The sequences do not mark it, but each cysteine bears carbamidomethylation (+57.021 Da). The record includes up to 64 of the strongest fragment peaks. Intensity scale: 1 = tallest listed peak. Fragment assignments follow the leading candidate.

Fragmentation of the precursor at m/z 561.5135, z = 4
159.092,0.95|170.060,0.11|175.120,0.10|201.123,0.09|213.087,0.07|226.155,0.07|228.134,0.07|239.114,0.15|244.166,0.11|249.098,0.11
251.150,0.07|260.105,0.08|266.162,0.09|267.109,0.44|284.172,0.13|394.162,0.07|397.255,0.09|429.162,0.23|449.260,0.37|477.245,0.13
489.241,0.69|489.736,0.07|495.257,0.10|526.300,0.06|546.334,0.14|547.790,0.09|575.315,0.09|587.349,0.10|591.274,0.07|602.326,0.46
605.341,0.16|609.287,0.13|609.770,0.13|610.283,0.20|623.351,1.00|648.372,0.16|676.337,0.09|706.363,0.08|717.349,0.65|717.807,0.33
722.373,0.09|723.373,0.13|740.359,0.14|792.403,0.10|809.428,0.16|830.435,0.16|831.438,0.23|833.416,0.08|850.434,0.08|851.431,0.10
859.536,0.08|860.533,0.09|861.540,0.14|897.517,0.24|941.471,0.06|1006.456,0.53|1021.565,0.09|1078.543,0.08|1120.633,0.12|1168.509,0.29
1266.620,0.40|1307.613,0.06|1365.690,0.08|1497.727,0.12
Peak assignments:
159.092: Imm-W
239.114: a2
249.098: b2-H2O
266.162: y2-H2O
267.109: b2
284.172: y2
397.255: y3
429.162: int(PDTD)
477.245: int(PELH)
526.300: y4
605.341: y5-H2O
609.770: b10^2+
623.351: y5
717.807: b12^2+
740.359: int(PKPCWA)
792.403: y6-NH3
809.428: y6
1006.456: b8
Candidate: HEPKPCWAPDTDWPELHK - 0.90
PTMs: only the fixed ones | Share of listed intensity explained: 41% | Bonds covered: 8 of 17 | Protein's organism: Nematostella vectensis | Residues the ladder does not order: H1-E2, P3-A8, P9-D10, T11-D12, H17-K18

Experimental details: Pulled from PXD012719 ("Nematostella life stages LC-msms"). The biological material was derived from Nematostella vectensis. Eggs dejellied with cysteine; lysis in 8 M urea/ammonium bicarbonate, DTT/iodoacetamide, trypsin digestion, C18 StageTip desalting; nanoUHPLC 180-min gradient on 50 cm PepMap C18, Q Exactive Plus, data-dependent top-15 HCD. enzyme=trypsin. Note that fragments of known charge are reported as if singly charged.